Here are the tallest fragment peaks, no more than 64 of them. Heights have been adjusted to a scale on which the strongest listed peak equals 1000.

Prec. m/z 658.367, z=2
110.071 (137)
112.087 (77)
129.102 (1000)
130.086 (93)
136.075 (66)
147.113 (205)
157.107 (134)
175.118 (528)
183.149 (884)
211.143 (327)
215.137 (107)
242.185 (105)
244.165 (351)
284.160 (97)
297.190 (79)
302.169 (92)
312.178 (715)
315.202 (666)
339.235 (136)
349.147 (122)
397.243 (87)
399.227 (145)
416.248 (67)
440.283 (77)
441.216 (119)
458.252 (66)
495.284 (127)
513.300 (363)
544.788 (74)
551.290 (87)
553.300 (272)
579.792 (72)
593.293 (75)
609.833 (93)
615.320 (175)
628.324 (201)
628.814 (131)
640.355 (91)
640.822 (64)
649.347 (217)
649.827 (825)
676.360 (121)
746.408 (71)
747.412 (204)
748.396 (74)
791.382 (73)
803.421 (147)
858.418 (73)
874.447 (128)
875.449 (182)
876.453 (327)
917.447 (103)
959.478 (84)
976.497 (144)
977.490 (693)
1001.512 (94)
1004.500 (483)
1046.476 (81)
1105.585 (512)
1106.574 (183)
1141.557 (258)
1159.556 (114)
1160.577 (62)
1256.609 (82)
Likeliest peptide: PIKTEAYPTPAK [99%]
Matched intensity: 59%; Order not shown by the fragments: P10-A11
Fragment ions: 129.102 [y1-H2O] | 130.086 [y1-NH3] | 136.075 [immonium Y] | 147.113 [y1] | 183.149 [a2] | 211.143 [b2] | 242.185 [int(IK)] | 297.190 [y3-H2O] | 312.178 [b6-NH3²⁺] | 315.202 [y3] | 339.235 [b3] | 399.227 [y4-NH3] | 416.248 [y4] | 440.283 [b4] | 495.284 [y5-H2O] | 513.300 [y5] | 544.788 [y10-NH3²⁺] | 553.300 [y10²⁺] | 609.833 [y11²⁺] | 640.355 [b6] | 649.347 [precursor-H2O²⁺] | 676.360 [y6] | 747.412 [y7] | 803.421 [b7] | 858.418 [y8-H2O] | 876.453 [y8] | 959.478 [y9-H2O] | 977.490 [y9] | 1001.512 [b9] | 1105.585 [y10]

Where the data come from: The sample derives from Maribacter sp. MAR_2009_72. Recorded for this sample: strain: MAR_2009_72 (DSM 29384); material: cells; medium: HaHa_100V with 0.3 g/L casamino acids; treatment: galactose; dose: 2 g/L; time: harvest at OD600 0.25. Digested with trypsin. Acquired on Q Exactive HF with HCD.